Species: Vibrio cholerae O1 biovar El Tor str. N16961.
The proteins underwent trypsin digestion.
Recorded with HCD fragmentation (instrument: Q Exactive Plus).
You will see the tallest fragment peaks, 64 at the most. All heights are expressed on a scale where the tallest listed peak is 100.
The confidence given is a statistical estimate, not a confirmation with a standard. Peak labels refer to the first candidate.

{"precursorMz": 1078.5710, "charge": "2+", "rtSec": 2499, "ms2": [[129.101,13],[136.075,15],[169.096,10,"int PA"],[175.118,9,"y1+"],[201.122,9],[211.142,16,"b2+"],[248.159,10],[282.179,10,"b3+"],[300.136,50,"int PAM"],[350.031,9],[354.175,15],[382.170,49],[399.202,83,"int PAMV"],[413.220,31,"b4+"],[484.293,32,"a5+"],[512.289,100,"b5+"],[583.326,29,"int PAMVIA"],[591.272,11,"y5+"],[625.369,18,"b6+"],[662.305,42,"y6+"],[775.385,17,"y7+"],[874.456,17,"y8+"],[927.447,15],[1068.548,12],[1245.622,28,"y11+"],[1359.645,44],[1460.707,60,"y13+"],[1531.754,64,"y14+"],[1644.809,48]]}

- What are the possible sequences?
  IPAMVIATNEELVIAEDTAR
Chance of being right: 99%

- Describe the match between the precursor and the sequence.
  Calculation gives m/z 1078.5670, hence an error of +3.7 ppm.

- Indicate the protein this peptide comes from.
  Acetate kinase 1 (ackA1, Q9KT07), residues 375 to 394.